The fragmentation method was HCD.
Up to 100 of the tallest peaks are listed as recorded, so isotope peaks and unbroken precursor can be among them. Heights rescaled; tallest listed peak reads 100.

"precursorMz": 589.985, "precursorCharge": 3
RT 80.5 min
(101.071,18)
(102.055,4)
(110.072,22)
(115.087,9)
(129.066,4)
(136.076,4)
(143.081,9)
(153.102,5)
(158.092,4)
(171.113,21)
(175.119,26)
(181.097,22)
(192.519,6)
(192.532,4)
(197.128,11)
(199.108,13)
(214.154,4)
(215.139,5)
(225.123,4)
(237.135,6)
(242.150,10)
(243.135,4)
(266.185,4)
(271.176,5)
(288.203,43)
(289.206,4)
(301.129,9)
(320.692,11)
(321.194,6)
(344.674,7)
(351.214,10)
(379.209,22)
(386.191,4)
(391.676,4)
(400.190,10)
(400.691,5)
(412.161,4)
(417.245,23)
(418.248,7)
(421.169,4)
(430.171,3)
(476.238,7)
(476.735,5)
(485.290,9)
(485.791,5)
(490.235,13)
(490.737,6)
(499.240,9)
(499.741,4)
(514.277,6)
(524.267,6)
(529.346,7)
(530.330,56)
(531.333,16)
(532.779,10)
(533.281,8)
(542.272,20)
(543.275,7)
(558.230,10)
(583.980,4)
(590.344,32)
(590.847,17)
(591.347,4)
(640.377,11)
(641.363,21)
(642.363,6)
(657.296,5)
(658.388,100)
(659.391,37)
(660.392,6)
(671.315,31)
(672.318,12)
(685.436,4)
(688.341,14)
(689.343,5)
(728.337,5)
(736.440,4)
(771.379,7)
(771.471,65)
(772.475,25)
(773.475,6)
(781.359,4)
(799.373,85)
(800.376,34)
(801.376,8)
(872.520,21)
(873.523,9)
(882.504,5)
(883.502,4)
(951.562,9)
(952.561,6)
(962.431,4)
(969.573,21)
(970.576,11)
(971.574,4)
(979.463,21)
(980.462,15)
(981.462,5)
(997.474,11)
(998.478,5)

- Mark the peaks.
  175.119 -> y1, 288.203 -> y2, 417.245 -> y3, 530.330 -> y4, 658.388 -> y5, 771.471 -> y6, 872.520 -> y7, 969.573 -> y8, 485.290 -> y8(2+), 143.081 -> b2, 242.150 -> b3, 379.209 -> b4, 542.272 -> b5, 671.315 -> b6, 799.373 -> b7, 400.190 -> b7(2+), 997.474 -> b9, 499.240 -> b9(2+), 158.092 -> y1-NH3, 271.176 -> y2-NH3, 640.377 -> y5-H2O, 641.363 -> y5-NH3, 320.692 -> y5-H2O(2+), 951.562 -> y8-H2O, 524.267 -> b5-H2O, 781.359 -> b7-H2O, 391.676 -> b7-NH3(2+), 979.463 -> b9-H2O, 490.235 -> b9-H2O(2+), 115.087 -> a2, 214.154 -> a3, 351.214 -> a4, 514.277 -> a5, 771.379 -> a7, 583.980 -> precursor-H2O(3+), 171.113 -> internal AV, 181.097 -> internal PT-H2O, 197.128 -> internal TI-H2O, 199.108 -> internal PT, 215.139 -> internal TI, 225.123 -> internal IE-H2O, 237.135 -> internal VH, 243.135 -> internal IE, 301.129 -> internal HY, 412.161 -> internal HYE-H2O, 421.169 -> internal YEQ, 430.171 -> internal HYE, 558.230 -> internal HYEQ, 101.071 -> imm(Q), 102.055 -> imm(E), 110.072 -> imm(H), 136.076 -> imm(Y), 289.206 -> y2 iso1, 321.194 -> y5-H2O(2+) iso1, 400.691 -> b7(2+) iso1, 418.248 -> y3 iso1, 485.791 -> y8(2+) iso1, 490.737 -> b9-H2O(2+) iso1, 499.741 -> b9(2+) iso1, 531.333 -> y4 iso1, 543.275 -> b5 iso1, 642.363 -> y5-NH3 iso1, 659.391 -> y5 iso1, 660.392 -> y5 iso2, 672.318 -> b6 iso1, 772.475 -> y6 iso1, 773.475 -> y6 iso2, 800.376 -> b7 iso1, 801.376 -> b7 iso2, 873.523 -> y7 iso1, 952.561 -> y8-H2O iso1, 970.576 -> y8 iso1, 971.574 -> y8 iso2, 980.462 -> b9-H2O iso1, 981.462 -> b9-H2O iso2, 998.478 -> b9 iso1

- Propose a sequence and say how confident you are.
  AAVHYEQPTIQIELR (99%)